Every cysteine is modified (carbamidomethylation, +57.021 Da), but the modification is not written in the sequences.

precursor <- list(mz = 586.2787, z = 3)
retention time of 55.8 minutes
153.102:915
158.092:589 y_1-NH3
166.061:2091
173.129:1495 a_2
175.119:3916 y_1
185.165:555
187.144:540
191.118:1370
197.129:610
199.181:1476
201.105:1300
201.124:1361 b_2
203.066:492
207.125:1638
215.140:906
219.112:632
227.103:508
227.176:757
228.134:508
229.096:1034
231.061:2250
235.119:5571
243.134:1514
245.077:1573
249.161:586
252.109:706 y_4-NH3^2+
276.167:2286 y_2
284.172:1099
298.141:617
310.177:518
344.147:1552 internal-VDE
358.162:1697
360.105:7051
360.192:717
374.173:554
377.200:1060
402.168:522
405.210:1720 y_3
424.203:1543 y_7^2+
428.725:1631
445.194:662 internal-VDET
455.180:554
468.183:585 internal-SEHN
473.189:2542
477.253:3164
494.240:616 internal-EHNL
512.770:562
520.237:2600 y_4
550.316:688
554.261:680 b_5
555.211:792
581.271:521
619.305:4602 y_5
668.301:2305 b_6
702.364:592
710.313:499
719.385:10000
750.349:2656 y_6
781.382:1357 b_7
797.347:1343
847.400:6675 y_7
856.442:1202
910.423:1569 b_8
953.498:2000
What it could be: {"LSSEHNLEPMVDETR": 0.99}
Mods: none | Molecular formula: C72H117N21O28S | Precursor mass error: +2.6 ppm | Share of listed intensity explained: 37% | Backbone bonds with an ion: 11 of 14 | Protein match: ubiquitinyl hydrolase 1 (101740742, A0A8R2AWA1) | Location: 69-83 | Neutral mass: 1755.814 Da | Stretches of unproven order: L1-S2, S3-H5

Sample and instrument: Sample organism: Bombyx mori. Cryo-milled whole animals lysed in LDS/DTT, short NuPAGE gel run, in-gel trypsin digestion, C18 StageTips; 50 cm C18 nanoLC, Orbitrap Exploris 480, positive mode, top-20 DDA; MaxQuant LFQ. The sample: material: whole animal; time: egg, freshly laid (white); stage: egg. Cleaved with trypsin. The instrument in this experiment was Orbitrap Exploris 480; ions were fragmented by HCD.